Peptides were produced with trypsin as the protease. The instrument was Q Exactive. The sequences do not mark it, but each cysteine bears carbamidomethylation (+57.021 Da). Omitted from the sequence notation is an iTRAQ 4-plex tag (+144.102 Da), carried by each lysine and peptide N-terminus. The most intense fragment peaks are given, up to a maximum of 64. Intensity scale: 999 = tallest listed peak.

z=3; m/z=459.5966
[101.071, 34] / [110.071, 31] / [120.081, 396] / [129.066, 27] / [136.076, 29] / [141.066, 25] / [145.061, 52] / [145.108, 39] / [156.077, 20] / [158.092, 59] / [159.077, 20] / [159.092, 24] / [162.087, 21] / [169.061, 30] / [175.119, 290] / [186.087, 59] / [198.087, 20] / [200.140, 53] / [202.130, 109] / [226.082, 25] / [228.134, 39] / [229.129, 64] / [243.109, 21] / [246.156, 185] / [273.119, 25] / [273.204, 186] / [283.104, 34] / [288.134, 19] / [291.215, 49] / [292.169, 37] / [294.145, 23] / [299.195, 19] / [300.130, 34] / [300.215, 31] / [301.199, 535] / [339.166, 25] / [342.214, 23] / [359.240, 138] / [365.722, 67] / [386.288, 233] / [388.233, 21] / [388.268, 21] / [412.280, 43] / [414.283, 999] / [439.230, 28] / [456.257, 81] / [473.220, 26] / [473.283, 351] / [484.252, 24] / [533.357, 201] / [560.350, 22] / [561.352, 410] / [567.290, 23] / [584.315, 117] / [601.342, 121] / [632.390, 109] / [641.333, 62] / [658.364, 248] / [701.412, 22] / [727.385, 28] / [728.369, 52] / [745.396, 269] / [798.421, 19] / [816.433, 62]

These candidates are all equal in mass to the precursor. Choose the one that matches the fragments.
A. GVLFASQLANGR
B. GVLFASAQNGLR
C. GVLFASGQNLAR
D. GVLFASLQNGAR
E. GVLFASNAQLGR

Option C.

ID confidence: confident, 99%
Fragment annotation:
414.283  b3
301.199  b2
561.352  b4
120.081  F immonium
473.283  y4
175.119  y1
745.396  y7
658.364  y6
386.288  a3
533.357  a4
273.204  a2
246.156  y2
359.240  y3
601.342  y5
584.315  y5-NH3
202.130  b1
632.390  b5
456.257  y4-NH3
229.129  y2-NH3
641.333  y6-NH3
816.433  y8
158.092  y1-NH3
186.087  int(GQ)
200.140  int(NL-CO)
728.369  y7-NH3
145.061  int(SG)
145.108  tag ion
228.134  int(NL)
101.071  Q immonium
300.130  int(GQN)
727.385  y7-H2O
141.066  int(AS-H2O)
273.119  int(SGQ)
342.214  y3-NH3
701.412  b6-H2O
243.109  int(QN)
159.077  int(AS)
798.421  y8-H2O